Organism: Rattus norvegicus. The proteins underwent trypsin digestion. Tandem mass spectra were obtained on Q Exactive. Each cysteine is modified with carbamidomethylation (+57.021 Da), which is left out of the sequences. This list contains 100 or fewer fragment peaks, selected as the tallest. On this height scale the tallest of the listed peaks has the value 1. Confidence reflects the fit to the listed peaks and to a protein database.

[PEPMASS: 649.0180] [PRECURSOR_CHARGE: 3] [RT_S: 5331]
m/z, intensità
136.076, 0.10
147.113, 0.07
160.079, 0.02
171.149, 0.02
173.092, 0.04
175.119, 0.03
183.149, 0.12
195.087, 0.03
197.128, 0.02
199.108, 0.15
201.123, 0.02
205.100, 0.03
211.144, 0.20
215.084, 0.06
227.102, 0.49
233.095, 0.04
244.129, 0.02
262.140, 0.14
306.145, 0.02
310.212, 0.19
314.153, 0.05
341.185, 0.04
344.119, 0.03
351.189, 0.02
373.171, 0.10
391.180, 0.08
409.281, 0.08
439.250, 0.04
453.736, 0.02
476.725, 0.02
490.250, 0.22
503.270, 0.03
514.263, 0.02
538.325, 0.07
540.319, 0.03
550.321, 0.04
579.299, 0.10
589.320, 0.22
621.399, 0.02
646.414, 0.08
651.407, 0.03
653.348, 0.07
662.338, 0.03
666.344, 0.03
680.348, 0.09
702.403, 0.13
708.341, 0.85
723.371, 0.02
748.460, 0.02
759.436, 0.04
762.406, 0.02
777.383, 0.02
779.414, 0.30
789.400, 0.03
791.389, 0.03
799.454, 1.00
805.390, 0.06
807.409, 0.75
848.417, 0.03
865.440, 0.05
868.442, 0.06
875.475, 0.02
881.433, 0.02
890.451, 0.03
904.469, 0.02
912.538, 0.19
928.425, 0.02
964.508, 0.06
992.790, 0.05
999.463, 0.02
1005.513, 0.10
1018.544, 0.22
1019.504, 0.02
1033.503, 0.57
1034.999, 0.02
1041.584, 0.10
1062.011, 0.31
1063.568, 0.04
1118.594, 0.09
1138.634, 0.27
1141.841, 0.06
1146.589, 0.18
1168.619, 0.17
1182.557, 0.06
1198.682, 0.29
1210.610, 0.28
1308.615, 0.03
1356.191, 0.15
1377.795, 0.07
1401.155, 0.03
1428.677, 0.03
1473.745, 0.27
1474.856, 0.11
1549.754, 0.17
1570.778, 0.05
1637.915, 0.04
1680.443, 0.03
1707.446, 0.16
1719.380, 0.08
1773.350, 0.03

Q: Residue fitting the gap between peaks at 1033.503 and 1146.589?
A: Observed 113.086, residue mass 113.084, matched to leucine or isoleucine (L/I).

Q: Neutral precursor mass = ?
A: Neutral mass: 1944.032 Da; formula: (m/z − 1.00728) × 3.

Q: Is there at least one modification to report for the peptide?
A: No modification to report.

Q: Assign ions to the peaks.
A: y1 (147.113); y2 (262.140); y3 (391.180); y4 (490.250); y5 (589.320); y6 (702.403); y7 (799.454); y8 (912.538); y9 (1041.584); y10 (1138.634); b2 (195.087); b3 (351.189); b5 (579.299); b6 (708.341); b7 (807.409); b8 (904.469); b9 (1033.503); b10 (1146.589); y2-H2O (244.129); y3-H2O (373.171); b7-H2O (789.400); a6 (680.348); a7 (779.414); a9 (1005.513); a10 (1118.594); LP-CO internal (183.149); VP internal (197.128); PE-CO internal (199.108); LP internal (211.144); PE internal (227.102); PLV internal (310.212); PLVV internal (409.281); RVEE internal (514.263); PLVVE internal (538.325); PELPL internal (550.321); PLVVED internal (653.348)

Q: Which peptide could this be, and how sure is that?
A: GHRVEEVPELPLVVEDK, probability 0.99

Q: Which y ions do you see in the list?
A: y1, y2, y3, y4, y5, y6, y7, y8, y9 and y10.

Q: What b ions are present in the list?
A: b2, b3, b5, b6, b7, b8, b9 and b10.